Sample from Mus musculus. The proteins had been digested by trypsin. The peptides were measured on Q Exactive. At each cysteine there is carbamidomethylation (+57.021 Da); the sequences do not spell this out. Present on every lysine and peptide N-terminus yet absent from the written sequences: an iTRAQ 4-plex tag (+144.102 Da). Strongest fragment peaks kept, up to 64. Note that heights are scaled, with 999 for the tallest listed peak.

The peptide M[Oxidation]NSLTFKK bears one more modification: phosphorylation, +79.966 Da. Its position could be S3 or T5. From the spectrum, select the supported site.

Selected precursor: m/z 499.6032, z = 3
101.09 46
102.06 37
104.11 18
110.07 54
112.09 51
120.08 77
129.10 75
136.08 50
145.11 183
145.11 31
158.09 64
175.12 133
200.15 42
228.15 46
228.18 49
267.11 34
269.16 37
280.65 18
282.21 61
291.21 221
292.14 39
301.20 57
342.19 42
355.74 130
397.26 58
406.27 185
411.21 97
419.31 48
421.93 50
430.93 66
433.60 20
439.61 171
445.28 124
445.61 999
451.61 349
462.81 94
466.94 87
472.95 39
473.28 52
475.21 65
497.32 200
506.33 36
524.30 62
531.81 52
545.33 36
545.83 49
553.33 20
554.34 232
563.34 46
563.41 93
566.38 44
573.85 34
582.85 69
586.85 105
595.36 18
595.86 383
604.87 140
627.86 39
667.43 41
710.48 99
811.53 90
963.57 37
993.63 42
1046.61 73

With the modification on S3 there is a fit to y4^2+ at 406.27, y5^2+ at 462.81 and y4 at 811.53; with it on T5 there is not. With the modification at S3, the peptide reads M[Oxidation]NS[Phospho]LTFKK.

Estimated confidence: 99%
Explained peaks: {"immonium F": 120.08, "cleaved tag": 145.11, "y2^2+": 282.21, "y1": 291.21, "b1": 292.14, "b2-CH4SO": 342.19, "y3^2+": 355.74, "y4-H2O^2+": 397.26, "y4^2+": 406.27, "y5^2+": 462.81, "prec-H3PO4^3+": 466.94, "b3-H3PO4": 475.21, "y6-H3PO4^2+": 497.32, "y7-H3PO4^2+": 554.34, "y2": 563.41, "y3": 710.48, "y4": 811.53, "y6-H3PO4": 993.63}